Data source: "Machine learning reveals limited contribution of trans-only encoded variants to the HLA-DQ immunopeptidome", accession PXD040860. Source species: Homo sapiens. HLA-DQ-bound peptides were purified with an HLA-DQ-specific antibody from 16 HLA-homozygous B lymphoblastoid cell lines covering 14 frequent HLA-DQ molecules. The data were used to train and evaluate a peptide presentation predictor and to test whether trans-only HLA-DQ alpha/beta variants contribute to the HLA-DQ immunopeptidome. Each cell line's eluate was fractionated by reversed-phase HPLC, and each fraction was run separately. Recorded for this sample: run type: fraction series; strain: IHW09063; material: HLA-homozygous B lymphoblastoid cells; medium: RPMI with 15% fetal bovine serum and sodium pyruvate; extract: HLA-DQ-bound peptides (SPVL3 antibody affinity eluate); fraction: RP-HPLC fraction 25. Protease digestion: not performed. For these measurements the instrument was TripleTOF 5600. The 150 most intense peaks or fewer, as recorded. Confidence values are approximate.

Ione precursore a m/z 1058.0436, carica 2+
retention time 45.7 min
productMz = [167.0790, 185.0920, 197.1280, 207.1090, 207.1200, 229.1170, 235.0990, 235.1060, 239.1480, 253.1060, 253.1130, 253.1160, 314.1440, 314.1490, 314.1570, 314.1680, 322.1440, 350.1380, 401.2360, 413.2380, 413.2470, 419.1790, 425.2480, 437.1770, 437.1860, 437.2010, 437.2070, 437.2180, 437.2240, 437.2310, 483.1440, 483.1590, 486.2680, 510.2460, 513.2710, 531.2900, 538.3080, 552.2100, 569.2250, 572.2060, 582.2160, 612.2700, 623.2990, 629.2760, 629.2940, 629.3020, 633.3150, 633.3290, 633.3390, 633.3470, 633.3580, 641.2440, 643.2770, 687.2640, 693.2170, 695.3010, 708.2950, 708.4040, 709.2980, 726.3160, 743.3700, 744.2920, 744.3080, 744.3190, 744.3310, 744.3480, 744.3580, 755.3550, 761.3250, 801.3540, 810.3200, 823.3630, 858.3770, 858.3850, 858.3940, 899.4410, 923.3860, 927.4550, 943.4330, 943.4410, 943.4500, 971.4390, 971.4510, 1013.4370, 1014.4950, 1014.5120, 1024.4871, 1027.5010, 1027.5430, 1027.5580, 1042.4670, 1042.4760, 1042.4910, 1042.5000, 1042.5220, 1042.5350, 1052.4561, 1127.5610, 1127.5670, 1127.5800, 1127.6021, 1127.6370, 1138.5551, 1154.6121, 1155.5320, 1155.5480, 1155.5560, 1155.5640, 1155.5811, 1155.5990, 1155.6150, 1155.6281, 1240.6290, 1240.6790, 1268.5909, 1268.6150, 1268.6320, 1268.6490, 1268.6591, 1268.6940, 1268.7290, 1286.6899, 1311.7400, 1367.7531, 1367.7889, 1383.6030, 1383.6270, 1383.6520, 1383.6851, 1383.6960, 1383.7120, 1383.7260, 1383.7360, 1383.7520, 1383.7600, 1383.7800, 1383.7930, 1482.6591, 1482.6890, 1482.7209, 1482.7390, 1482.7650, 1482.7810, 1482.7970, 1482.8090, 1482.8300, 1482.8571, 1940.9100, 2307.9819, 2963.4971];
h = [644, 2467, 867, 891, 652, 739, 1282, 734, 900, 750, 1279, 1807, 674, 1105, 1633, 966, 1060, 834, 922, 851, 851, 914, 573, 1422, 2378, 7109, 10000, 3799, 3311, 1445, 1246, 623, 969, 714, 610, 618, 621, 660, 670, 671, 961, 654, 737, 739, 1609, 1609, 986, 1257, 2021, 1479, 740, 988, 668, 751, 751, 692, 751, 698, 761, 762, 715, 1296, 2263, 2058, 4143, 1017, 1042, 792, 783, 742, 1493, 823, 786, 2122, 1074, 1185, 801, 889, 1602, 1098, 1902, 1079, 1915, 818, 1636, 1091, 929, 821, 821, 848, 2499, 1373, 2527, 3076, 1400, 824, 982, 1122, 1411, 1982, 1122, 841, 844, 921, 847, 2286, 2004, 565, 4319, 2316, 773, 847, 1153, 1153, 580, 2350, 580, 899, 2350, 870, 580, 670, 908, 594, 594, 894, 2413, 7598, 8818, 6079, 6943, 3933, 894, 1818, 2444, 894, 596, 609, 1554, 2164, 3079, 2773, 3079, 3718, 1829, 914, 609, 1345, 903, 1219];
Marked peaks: b2+ (229.1170); y2-H2O+ (235.0990); y2+ (253.1160); y3-H2O+ (322.1440); y4-H2O+ (419.1790); y4+ (437.2010); b5-NH3+ (612.2700); b5+ (629.2940); y6+ (633.3290); b6-H2O+ (726.3160); b6+ (744.3190); b7+ (858.3850); a8+ (943.4500); b8+ (971.4390); a9+ (1014.4950); b9-H2O+ (1024.4871); b9+ (1042.4760); a10+ (1127.5670); b10-NH3+ (1138.5551); b10+ (1155.5560); b11+ (1268.6490); b12+ (1383.6851); b13+ (1482.7390)
Best hit: DIREDDNIAIIDVPVPSFS
Match probability: 99%
PTMs: none
Elemental formula: C93H147N23O33
Theoretical neutral mass: 2114.0532 Da
Backbone bonds with an ion: 12 of 18
Protein: Integral membrane protein 2A (ITM2A, O43736)
Protein positions: 116-134
Organism: Homo sapiens
Precursor neutral mass: 2114.073 Da
Order not fixed by the main ion series: D1-I2, R3-D5, P14-V15, P16-S17, F18-S19
Probable second peptide in the scan: HDDDVIDIEDDLDDVIEE [z=2] - b4+ (483.1440); b5+ (582.2160); b6+ (695.3010); b7+ (810.3200); b9+ (1052.4561)